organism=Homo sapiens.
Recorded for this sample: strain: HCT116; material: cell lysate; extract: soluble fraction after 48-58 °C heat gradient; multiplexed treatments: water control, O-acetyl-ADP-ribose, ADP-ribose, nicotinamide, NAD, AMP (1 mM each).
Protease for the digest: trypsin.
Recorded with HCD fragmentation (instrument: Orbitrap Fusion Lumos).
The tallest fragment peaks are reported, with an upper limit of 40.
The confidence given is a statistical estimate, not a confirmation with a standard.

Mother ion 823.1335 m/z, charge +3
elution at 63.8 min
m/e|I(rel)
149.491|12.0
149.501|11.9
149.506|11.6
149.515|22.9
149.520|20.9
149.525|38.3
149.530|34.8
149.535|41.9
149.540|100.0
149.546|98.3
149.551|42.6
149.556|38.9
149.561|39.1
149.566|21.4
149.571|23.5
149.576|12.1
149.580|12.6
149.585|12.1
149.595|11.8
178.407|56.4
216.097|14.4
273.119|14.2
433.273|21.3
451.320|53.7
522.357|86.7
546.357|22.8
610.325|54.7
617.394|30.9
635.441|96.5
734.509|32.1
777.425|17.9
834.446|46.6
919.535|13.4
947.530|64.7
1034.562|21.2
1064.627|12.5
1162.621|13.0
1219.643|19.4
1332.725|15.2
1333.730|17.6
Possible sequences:
1. (+304.21)-QIAC(+57.02)GISQGLADNTVIAK(+304.21) (confidence 99%)
Elemental formula: C94[13C]14H185N25[15N]4O33S | Calculated monoisotopic mass: 2466.3761 Da | Precursor mass error: +1.0 ppm | Share of listed intensity explained: 46% | Bond coverage: 15 of 17 | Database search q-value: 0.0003 | Precursor neutral mass: 2466.379 Da | Peptide ends: one end was not made by the enzyme
Fragment ions: 451.32 y1; 522.36 y2; 635.44 y3; 734.51 y4; 1064.63 y7; 433.27 b1; 546.36 b2; 617.39 b3; 777.43 b4; 834.45 b5; 947.53 b6; 1034.56 b7; 1162.62 b8; 1219.64 b9; 1332.73 b10; 919.54 a6; 216.10 internal-SQ; 273.12 internal-SQG; 1333.73 b10 13C